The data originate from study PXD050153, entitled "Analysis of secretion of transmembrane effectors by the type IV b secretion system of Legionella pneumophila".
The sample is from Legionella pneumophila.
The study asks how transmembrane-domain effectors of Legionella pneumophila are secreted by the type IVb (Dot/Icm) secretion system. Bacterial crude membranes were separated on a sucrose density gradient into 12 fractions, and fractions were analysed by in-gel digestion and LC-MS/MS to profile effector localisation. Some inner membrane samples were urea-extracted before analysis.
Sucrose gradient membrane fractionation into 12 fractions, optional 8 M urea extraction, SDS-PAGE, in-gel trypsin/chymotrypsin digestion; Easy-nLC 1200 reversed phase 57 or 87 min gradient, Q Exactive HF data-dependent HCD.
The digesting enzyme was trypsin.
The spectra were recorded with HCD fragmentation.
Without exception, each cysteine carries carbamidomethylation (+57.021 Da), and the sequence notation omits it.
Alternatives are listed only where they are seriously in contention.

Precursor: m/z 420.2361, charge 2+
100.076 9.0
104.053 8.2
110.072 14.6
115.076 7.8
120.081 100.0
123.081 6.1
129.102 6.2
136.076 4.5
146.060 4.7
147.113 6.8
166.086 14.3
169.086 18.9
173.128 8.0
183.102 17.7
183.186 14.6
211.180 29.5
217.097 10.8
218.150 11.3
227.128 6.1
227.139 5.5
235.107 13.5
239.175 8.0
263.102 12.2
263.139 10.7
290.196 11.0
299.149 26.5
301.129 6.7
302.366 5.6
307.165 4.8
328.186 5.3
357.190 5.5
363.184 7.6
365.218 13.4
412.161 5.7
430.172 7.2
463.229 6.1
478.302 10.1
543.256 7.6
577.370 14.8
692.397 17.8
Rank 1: FDVLFAK (0.99)
Mods: none | Chemical formula: C42H62N8O10 | Precursor error: -1.5 ppm | Explained intensity: 42% | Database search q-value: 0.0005 | Order not fixed by the main ion series: none
Peak labels: 120.08 imm(F) | 129.10 y1-H2O | 147.11 y1 | 218.15 y2 | 235.11 a2 | 263.10 b2 | 328.19 internal DVL | 365.22 y3 | 478.30 y4 | 577.37 y5 | 692.40 y6